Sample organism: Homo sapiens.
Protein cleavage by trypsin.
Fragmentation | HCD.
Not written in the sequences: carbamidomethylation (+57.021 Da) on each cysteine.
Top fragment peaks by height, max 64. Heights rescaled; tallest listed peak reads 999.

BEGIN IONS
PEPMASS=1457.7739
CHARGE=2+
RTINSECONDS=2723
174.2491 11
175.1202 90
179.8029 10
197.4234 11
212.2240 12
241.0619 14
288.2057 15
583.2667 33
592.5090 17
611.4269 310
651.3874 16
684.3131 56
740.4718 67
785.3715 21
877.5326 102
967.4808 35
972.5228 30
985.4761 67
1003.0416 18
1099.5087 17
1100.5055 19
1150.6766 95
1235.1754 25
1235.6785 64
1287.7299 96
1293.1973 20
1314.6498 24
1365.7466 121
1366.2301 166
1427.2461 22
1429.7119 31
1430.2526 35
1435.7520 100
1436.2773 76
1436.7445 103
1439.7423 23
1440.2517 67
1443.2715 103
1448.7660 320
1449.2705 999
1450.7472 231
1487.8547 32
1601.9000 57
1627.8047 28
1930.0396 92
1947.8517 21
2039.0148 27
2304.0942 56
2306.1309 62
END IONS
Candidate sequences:
* SPFNHTTTVNTINSIHSSVHEPLLIR [0.99]
Modifications: none | Formula: C128H204N38O40 | Explained intensity: 69% | Bond coverage: 16 of 25 | Protein match: Leucine-rich repeat-containing protein 4C (LRRC4C, Q9HCJ2) | Species: Homo sapiens
Interpreted peaks:
175.1202	y1
288.2057	y2
583.2667	b5
611.4269	y5
684.3131	b6
740.4718	y6
785.3715	b7
877.5326	y7
967.4808	b9-H2O
985.4761	b9
1099.5087	b10
1100.5055	b10 M+1
1150.6766	y10
1235.1754	y22++
1235.6785	y22++ M+1
1287.7299	y11
1365.7466	y24++
1448.7660	parent-H2O++
1449.2705	parent-NH3++
1487.8547	y13
1601.9000	y14
1627.8047	b15
1930.0396	y17
2304.0942	b21